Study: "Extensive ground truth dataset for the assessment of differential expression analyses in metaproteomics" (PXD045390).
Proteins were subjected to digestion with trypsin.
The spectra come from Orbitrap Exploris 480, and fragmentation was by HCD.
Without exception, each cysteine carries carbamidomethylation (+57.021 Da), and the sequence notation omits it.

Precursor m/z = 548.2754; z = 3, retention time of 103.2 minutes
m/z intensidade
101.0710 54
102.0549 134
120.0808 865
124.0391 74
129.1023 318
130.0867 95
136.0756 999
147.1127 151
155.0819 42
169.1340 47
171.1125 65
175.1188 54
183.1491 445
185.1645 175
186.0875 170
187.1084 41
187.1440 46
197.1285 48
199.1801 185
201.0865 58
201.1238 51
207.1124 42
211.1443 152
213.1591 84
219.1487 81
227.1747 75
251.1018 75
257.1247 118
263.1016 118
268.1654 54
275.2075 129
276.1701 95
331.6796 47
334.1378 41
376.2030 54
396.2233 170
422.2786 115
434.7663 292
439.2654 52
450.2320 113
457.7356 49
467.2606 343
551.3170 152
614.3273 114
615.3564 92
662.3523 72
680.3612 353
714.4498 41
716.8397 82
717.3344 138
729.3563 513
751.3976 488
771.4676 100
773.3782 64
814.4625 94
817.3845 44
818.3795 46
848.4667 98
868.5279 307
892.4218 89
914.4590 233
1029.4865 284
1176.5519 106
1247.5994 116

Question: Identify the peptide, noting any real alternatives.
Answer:
#1 PLGQAFDYAEEFKK (prob. 99%)

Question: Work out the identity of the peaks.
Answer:
147.1127	y1
275.2075	y2
422.2786	y3
551.3170	y4
680.3612	y5
751.3976	y6
376.2030	y6^2
914.4590	y7
457.7356	y7^2
1029.4865	y8
1176.5519	y9
1247.5994	y10
716.8397	y12^2
773.3782	y13^2
211.1443	b2
268.1654	b3
396.2233	b4
467.2606	b5
614.3273	b6
729.3563	b7
892.4218	b8
129.1023	y1-H2O
130.0867	y1-NH3
662.3523	y5-H2O
331.6796	y5-H2O^2
450.2320	b5-NH3
183.1491	a2
439.2654	a5
171.1125	internal LG
186.0875	internal GQ
201.0865	internal AE
257.1247	internal GQA
263.1016	internal FD
276.1701	internal FK
334.1378	internal AFD
101.0710	imm(Q)
102.0549	imm(E)
120.0808	imm(F)
136.0756	imm(Y)

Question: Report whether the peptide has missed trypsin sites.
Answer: The number of missed sites is 1: after K13.

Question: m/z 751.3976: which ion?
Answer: mz=751.3976; ion=y6; description=the last 6 residues (AEEFKK), charge 1+